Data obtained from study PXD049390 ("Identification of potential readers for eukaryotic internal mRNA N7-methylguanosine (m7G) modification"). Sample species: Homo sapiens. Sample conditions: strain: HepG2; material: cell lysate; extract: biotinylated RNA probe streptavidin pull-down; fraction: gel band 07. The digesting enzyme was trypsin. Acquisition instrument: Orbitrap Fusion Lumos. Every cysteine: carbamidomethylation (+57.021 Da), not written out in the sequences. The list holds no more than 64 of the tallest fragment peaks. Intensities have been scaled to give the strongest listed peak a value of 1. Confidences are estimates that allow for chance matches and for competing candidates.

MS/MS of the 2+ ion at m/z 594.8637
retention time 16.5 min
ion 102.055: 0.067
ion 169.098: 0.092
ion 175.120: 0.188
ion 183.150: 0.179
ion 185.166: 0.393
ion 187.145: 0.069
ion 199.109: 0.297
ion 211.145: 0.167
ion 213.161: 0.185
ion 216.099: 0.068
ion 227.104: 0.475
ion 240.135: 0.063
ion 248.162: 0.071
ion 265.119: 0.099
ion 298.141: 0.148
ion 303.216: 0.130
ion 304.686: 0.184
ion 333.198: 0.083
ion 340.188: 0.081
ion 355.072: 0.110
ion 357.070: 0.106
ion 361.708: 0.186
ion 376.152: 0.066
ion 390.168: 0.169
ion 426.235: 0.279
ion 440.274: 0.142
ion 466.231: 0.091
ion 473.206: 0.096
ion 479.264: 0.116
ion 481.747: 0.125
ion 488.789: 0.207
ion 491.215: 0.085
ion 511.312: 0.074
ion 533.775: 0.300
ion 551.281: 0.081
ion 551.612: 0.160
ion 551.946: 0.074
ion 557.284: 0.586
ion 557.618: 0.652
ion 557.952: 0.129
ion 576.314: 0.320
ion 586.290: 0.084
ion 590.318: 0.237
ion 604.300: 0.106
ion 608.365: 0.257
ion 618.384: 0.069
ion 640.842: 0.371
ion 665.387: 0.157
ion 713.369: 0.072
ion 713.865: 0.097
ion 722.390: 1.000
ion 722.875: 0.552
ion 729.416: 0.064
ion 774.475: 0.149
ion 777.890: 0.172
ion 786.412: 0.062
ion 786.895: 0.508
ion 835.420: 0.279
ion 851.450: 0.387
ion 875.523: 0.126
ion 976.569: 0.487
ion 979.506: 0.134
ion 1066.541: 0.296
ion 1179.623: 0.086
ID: LVTTGVLKQ[Deamidated]TK
Certainty: unlikely, 30%
Other possibilities: other (likely, 70%)
Peak identities:
m/z 185.166: a2
m/z 213.161: b2
m/z 248.162: y2
m/z 488.789: y9^2
m/z 618.384: y5
m/z 774.475: y7
m/z 875.523: y8
m/z 976.569: y9